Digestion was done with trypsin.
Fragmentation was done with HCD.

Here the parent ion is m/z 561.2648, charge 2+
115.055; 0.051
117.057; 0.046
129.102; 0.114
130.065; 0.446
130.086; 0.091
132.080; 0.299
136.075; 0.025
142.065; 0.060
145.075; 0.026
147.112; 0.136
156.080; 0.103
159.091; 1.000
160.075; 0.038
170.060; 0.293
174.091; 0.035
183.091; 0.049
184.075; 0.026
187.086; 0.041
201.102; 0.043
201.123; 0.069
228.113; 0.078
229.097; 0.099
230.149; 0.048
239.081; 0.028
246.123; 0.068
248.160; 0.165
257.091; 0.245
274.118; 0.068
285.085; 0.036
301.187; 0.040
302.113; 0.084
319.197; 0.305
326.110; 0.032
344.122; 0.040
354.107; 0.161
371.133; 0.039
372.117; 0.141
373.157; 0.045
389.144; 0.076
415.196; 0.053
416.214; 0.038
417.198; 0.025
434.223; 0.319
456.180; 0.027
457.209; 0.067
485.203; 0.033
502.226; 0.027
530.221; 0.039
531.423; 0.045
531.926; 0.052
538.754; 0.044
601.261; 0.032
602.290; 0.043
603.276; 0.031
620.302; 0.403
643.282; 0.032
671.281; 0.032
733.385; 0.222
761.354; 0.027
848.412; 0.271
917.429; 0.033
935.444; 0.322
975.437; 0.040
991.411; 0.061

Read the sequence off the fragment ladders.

Neutral precursor mass: 1120.515 Da, from m/z 561.2648 at charge 2+.

y ions read from the C-terminal end; the starting point is water plus a proton (19.018):
y1 147.112: +128.094 = K
y2 248.160: +101.048 = T
y3 319.197: +71.037 = A
y4 434.223: +115.026 = a gap consistent with D
y5 620.302: +186.079 = W
y6 733.385: +113.083 = L/I
y7 848.412: +115.027 = D
y8 935.444: +87.032 = S
Intact peptide (MH+) less the final y ion: 186.08 = W

Take a proton (1.007) as the start and read the b series from the N-terminus:
b2 274.118: +273.111 = a gap (could be C(+57.02) + L/I, or S + W, in either order)
b3 389.144: +115.026 = D
b4 502.226: +113.082 = L/I

Result: WSDLW{115.026}ATK, incomplete where a mass is shown. I and L are not distinguished.

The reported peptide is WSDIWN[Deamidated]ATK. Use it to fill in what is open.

115.026 = N[Deamidated] (calculated 115.027)
Calculated mass 1120.519 Da; observed 1120.515 Da.

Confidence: 99%
Fragment assignments:
| m/z | ion |
|---|---|
| 159.091 | imm(W) |
| 620.302 | y5 |
| 935.444 | y8 |
| 434.223 | y4 |
| 319.197 | y3 |
| 848.412 | y7 |
| 733.385 | y6 |
| 248.160 | y2 |
| 147.112 | y1 |
| 129.102 | y1-H2O |
| 130.086 | y1-NH3 |
| 302.113 | int. WN[Deamidated] |
| 389.144 | b3 |
| 274.118 | b2 |
| 246.123 | a2 |
| 415.196 | int. DIW |
| 230.149 | y2-H2O |
| 602.290 | y5-H2O |
| 301.187 | y3-H2O |
| 371.133 | b3-H2O |
| 530.221 | int. DIWN[Deamidated] |
| 416.214 | y4-H2O |
| 917.429 | y8-H2O |
| 603.276 | y5-NH3 |
| 502.226 | b4 |
| 417.198 | y4-NH3 |